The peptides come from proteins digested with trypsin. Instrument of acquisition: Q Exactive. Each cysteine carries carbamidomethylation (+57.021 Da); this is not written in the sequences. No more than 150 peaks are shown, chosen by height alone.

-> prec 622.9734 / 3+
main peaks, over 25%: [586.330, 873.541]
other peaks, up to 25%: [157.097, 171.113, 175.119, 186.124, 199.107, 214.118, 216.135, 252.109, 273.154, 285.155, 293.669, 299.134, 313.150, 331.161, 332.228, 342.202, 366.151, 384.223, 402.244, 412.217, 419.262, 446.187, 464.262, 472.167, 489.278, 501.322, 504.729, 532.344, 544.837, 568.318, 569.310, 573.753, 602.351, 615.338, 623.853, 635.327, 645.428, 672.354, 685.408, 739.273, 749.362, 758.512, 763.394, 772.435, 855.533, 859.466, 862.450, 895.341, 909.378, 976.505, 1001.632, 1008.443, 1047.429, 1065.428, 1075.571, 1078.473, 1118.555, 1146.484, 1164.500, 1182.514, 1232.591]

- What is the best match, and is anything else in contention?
  - VGINNHNSGDSSVPSNLR (99%)

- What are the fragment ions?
    157.097 b2
  171.113 GI internal
  175.119 y1
  252.109 NH internal
  285.155 y5-NH3²⁺
  293.669 y5²⁺
  299.134 PSN internal
  366.151 NNH internal
  384.223 b4
  402.244 y3
  412.217 PSNL internal
  489.278 y4
  504.729 b10²⁺
  568.318 y5-H2O
  569.310 y5-NH3
  586.330 y5
  635.327 b6
  685.408 y6
  749.362 b7
  772.435 y7
  859.466 y8
  1008.443 b10
  1078.473 b11-NH3
  1118.555 y11
  1164.500 b12-H2O
  1182.514 b12
  1232.591 y12